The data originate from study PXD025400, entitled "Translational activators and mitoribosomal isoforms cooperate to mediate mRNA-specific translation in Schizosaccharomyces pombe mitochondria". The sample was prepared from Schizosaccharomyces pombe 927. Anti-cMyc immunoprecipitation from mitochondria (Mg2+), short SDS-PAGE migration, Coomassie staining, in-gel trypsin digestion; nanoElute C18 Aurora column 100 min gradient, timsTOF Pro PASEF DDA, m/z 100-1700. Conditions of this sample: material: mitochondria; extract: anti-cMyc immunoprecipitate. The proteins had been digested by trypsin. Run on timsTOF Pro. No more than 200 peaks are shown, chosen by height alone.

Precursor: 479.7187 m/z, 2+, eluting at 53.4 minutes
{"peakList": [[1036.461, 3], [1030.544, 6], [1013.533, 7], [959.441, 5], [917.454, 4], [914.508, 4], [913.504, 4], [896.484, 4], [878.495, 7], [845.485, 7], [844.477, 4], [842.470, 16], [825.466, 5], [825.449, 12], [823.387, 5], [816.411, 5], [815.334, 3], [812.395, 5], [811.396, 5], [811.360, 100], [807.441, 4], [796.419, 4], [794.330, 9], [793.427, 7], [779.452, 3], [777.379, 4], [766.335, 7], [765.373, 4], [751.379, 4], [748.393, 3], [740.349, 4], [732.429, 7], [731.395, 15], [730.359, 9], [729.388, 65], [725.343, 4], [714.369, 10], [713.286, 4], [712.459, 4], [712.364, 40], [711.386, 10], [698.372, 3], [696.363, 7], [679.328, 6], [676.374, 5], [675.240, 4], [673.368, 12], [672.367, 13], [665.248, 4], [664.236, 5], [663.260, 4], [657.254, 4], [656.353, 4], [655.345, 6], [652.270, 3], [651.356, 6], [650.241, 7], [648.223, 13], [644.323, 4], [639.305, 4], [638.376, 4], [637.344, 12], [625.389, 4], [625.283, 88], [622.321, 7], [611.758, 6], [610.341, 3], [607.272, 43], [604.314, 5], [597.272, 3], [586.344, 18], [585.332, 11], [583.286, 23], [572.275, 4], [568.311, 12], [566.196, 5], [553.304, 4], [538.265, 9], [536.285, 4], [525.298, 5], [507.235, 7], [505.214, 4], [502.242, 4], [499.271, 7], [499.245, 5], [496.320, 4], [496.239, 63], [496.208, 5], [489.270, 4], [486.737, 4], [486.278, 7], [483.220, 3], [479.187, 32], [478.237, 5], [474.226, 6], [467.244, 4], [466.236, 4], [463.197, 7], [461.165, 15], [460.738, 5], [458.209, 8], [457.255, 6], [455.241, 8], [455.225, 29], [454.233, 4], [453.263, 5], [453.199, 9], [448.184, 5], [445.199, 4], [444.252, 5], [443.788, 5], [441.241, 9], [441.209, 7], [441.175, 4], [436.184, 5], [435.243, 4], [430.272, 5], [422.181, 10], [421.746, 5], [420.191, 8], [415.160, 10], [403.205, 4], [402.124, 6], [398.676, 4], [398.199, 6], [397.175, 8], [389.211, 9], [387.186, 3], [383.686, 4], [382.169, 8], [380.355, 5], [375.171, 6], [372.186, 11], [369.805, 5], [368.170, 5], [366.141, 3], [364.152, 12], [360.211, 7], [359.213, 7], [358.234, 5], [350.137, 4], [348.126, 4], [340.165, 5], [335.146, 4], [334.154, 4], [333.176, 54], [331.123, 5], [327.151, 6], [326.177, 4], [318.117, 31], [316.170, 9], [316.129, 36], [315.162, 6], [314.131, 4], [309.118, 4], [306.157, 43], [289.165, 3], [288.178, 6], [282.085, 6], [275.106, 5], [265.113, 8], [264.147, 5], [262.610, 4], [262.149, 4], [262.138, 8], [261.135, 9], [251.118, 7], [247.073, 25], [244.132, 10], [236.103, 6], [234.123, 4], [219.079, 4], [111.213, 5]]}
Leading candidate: FWEYADK (prob. 0.98)
Mods: none
Elemental formula: C47H59N9O13
Calculated monoisotopic mass: 957.4232 Da
Precursor mass error: -0.4 ppm
Bonds covered: 4 of 6
Source protein: Probable proline dehydrogenase, mitochondrial (SPCC70.03c, O74524)
Location: 246-252
Neutral mass: 957.423 Da
Order taken from the database: A5-K7
Assignments: 244.132 y2-H2O, 306.157 a2, 315.162 y3-H2O, 333.176 y3, 334.154 b2, 350.137 int(YAD), 364.152 int(EYA), 397.175 y6-H2O++, 463.197 b3, 496.239 y4, 607.272 y5-H2O, 625.283 y5, 794.330 y6-NH3, 811.360 y6